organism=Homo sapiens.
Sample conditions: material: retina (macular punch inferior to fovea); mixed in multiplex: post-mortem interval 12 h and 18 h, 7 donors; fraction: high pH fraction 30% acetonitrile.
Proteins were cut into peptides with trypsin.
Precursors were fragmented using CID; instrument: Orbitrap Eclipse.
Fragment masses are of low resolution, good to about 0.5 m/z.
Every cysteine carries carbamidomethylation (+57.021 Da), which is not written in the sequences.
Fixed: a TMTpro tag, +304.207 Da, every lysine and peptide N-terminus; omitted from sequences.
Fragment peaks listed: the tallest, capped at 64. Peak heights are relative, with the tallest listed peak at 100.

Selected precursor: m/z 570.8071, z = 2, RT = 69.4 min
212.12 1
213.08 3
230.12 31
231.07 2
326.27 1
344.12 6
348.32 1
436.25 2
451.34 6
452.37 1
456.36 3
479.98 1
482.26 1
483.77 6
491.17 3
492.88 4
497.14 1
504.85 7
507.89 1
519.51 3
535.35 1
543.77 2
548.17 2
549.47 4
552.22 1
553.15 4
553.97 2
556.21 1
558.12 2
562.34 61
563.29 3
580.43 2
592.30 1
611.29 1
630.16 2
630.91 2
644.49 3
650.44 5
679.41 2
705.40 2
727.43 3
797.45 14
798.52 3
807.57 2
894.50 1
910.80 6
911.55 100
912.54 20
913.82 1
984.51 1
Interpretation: MLTFNPN - 0.99
Modifications: only the fixed ones; Chemical formula: C45[13C]7H82N10[15N]2O14S; Precursor error: +2.3 ppm; Share of listed intensity explained: 56%; Bond coverage: 4 of 6; Protein: Mitogen-activated protein kinase 3 (MAPK3, P27361); Location: 310-316; Species: Homo sapiens; Neutral mass: 1139.600 Da; Stretches of unproven order: M1-L2, P6-N7
Identified fragments: y2-NH3 213.08; y2 230.12; y3 344.12; y4 491.17; b2 549.47; b3 650.44; b4 797.45; b4 iso1 798.52; b5 911.55; b5 iso1 912.54